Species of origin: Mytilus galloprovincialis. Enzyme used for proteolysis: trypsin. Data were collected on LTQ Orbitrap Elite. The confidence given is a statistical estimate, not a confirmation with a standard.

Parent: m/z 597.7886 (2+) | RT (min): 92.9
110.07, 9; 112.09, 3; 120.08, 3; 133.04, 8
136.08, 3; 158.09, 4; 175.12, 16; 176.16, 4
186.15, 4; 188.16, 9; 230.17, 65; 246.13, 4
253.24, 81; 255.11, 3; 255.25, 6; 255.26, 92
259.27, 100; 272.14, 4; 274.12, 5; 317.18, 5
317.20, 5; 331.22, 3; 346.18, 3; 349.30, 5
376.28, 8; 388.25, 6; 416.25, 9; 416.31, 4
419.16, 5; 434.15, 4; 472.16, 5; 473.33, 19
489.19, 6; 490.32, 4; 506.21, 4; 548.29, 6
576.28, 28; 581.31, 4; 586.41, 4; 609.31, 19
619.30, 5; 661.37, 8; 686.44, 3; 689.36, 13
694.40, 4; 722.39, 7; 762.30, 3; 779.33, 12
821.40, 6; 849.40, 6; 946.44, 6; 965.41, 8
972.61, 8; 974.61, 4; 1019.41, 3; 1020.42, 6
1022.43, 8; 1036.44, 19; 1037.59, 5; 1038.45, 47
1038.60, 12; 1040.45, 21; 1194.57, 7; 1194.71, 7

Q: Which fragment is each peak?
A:
- 112.09: imm. R-NH3
- 133.04: imm. C(cam)
- 158.09: y1-NH3+
- 175.12: y1+
- 230.17: tag ion
- 272.14: y2-NH3+
- 346.18: y3+
- 388.25: a1+
- 416.25: b1+
- 489.19: y4-NH3+
- 506.21: y4+
- 548.29: a2+
- 576.28: b2+
- 619.30: y5+
- 661.37: a3+
- 689.36: b3+
- 762.30: y6-NH3+
- 779.33: y6+
- 821.40: a4+
- 849.40: b4+
- 1194.57: prec+

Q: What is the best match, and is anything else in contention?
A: (+229.16)-WC(+57.02)LC(+57.02)GNR
Assignment confidence: firm, 98%
Other possibilities: none

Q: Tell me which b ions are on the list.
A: b1, b2, b3 and b4.

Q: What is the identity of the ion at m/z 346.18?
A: The m/z 346.18 peak is y3+, meaning the last 3 residues (GNR), charge 1+.

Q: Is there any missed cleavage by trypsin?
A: It has none.